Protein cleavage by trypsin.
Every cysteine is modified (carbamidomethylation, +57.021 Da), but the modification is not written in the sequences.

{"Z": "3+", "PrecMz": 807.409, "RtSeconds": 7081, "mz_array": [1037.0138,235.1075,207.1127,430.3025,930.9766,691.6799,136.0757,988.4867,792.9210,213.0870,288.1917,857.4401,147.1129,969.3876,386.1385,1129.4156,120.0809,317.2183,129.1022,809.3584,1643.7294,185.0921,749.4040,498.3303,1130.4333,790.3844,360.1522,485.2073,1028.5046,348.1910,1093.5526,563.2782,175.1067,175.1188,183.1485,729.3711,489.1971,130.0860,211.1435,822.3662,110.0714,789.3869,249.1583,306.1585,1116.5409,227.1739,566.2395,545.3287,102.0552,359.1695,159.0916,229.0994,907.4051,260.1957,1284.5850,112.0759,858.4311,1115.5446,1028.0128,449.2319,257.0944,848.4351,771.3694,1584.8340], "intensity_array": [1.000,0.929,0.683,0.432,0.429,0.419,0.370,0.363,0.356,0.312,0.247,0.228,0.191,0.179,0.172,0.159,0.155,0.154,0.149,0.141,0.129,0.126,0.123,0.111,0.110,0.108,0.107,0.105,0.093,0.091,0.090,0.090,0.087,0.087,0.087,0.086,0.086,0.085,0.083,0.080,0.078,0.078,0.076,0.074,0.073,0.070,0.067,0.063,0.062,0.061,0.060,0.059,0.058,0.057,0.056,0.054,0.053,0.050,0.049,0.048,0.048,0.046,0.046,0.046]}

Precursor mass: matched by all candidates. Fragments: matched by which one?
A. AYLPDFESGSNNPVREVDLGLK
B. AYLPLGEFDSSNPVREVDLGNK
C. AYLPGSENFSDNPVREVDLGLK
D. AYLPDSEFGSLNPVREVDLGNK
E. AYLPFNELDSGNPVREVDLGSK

Final answer: A, AYLPDFESGSNNPVREVDLGLK. Matched ions (b and y): 15 for A, 6 for B, 10 for C, 8 for D and 6 for E.

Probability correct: 99%
Assigned peaks:
  147.1129 y1+
  260.1957 y2+
  317.2183 y3+
  430.3025 y4+
  545.3287 y5+
  749.4040 y14++
  1584.8340 y15+
  792.9210 y15++
  857.4401 y16++
  930.9766 y17++
  988.4867 y18++
  1037.0138 y19++
  691.6799 y19+++
  1093.5526 y20++
  729.3711 y20+++
  235.1075 b2+
  348.1910 b3+
  129.1022 y1-H2O+
  130.0860 y1-NH3+
  848.4351 y16-H2O++
  1028.0128 y19-H2O++
  1028.5046 y19-NH3++
  207.1127 a2+
  183.1485 int. LP-CO
  185.0921 int. PD-CO
  211.1435 int. LP
  213.0870 int. PD
  360.1522 int. PDF
  489.1971 int. PDFE
  102.0552 imm(E)
  120.0809 imm(F)
  136.0757 imm(Y)